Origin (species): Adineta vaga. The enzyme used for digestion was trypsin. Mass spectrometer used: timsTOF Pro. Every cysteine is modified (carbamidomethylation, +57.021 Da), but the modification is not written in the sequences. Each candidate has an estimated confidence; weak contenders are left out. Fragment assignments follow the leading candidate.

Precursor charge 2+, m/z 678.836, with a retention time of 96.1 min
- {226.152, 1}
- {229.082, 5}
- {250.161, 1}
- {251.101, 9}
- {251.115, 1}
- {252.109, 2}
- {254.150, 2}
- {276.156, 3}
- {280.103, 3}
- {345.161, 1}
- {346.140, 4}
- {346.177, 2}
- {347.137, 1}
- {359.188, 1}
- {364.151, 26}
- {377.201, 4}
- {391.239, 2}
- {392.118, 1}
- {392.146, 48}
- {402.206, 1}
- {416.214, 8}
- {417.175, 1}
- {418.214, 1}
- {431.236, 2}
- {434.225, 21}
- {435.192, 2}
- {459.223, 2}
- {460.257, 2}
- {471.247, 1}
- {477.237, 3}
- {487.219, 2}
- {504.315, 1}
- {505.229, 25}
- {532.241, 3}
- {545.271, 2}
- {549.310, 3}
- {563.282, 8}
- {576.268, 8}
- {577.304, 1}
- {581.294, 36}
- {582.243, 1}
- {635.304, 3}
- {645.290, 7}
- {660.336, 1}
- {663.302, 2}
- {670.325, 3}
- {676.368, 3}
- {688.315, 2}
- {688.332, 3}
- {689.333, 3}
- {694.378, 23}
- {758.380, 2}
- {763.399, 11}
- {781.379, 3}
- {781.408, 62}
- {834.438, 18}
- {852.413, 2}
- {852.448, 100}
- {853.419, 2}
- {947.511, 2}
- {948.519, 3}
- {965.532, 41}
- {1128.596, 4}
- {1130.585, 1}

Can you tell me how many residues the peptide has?
Residues: 12.

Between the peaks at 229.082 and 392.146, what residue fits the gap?
A difference of 163.064 is observed; it matches tyrosine (Y), residue mass 163.063.

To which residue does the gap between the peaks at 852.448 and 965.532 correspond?
Gap 113.084: leucine or isoleucine (L/I), residue mass 113.084.

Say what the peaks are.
[(276.156, "y2"), (377.201, "y3"), (434.225, "y4"), (581.294, "y5"), (694.378, "y6"), (781.408, "y7"), (852.448, "y8"), (965.532, "y9"), (1128.596, "y10"), (229.082, "b2"), (392.146, "b3"), (505.229, "b4"), (576.268, "b5"), (663.302, "b6"), (416.214, "y4-H2O"), (563.282, "y5-H2O"), (676.368, "y6-H2O"), (763.399, "y7-H2O"), (834.438, "y8-H2O"), (418.214, "y8-NH3^2"), (487.219, "b4-H2O"), (645.290, "b6-H2O"), (758.380, "b7-H2O"), (364.151, "a3"), (477.237, "a4"), (635.304, "a6"), (670.325, "parent-NH3^2")]

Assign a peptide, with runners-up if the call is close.
[Acetyl]-ADYLASIFGTEK [99%]

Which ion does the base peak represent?
The m/z 852.448 peak is y8, meaning the last 8 residues (ASIFGTEK), charge 1+.

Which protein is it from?
Uncharacterized protein (EDS130_LOCUS19190, A0A814MWB7, Adineta ricciae), residues 2 to 13 (shared; other genes: 9).

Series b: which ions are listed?
b2, b3, b4, b5 and b6.

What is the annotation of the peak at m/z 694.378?
Ion y6 is the peak at m/z 694.378: the last 6 residues (IFGTEK), charge 1+.